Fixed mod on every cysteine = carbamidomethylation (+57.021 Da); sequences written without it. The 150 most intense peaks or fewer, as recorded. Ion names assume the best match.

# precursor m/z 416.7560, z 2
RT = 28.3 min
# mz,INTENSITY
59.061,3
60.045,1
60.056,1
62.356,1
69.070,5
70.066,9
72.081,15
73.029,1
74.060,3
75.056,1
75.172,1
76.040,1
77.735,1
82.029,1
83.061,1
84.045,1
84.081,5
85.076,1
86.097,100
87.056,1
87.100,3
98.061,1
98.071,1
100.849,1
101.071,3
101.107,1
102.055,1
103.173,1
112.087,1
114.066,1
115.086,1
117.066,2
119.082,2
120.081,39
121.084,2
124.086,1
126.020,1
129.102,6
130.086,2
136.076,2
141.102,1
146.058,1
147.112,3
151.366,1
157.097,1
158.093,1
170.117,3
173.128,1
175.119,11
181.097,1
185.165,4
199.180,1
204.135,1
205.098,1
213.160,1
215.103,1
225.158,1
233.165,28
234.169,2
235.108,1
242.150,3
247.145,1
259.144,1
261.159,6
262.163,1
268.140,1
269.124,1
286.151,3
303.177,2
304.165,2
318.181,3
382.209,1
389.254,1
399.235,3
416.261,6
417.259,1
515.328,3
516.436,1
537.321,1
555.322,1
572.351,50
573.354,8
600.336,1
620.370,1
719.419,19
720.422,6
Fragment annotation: immonium V at 72.081, immonium Q-NH3 at 84.045, immonium L/I at 86.097, immonium L/I isotope at 87.100, immonium Q at 101.071, immonium R-NH3 at 112.087, immonium F at 120.081, immonium F isotope at 121.084, internal-GV-CO at 129.102, internal-GV at 157.097, y1-NH3 at 158.093, y1 at 175.119, internal-VL-CO at 185.165, internal-FG at 205.098, internal-VL at 213.160, a2 at 233.165, a2 isotope at 234.169, internal-LQ at 242.150, b2 at 261.159, b2 isotope at 262.163, y2-NH3 at 286.151, y2 at 303.177, internal-FGV at 304.165, b3 at 318.181, b4-H2O at 399.235, y4 at 515.328, y5-NH3 at 555.322, y5 at 572.351, y5 isotope at 573.354, y6 at 719.419, y6 isotope at 720.422
First choice: IFGVLQR
Probability correct: 90%
Modified residues: none | Chemical formula: C39H65N11O9 | Calculated monoisotopic mass: 831.4967 Da | Error: +0.9 ppm | Matched intensity: 81% | Bonds covered: 5 of 6 | Residues whose order the peaks leave open: V4-L5

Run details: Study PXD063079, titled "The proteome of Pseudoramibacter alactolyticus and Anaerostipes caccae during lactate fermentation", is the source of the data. The study covers Anaerostipes caccae and Pseudoramibacter alactolyticus. Conditions of this sample: material: cells; time: mid-exponential phase. Proteins were subjected to digestion with trypsin. Setup: Q Exactive, HCD.